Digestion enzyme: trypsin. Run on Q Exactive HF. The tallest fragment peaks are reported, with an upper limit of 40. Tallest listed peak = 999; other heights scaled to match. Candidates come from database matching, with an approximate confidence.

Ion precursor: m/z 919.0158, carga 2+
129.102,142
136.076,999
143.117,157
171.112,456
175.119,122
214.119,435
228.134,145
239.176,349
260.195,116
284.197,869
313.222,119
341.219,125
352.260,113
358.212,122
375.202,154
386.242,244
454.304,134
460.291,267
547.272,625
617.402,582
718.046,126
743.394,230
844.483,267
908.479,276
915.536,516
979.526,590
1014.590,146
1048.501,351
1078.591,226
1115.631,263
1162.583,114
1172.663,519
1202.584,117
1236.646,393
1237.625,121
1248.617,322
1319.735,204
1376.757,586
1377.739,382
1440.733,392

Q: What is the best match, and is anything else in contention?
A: {"IGLLGFGTVASGM[Oxidation]PFLLK": "confident"}

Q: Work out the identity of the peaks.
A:
- y1-H2O, 129.10
- a2, 143.12
- b2, 171.11
- y2, 260.20
- b3, 284.20
- internal-GLLG, 341.22
- internal-PFL, 358.21
- internal-LGFG, 375.20
- b5, 454.30
- y5, 617.40
- y8-CH4SO, 844.48
- y8, 908.48
- y9, 979.53
- y10-CH4SO, 1014.59
- y10, 1078.59
- y12-CH4SO, 1172.66
- y12, 1236.65
- y13-CH4SO, 1319.74
- y14-CH4SO, 1376.76
- y14, 1440.73

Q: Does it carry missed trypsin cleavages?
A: Zero missed sites.

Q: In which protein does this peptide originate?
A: Homoserine dehydrogenase (IGS65_003390, A0AAX1K4B2), residues 5 to 22.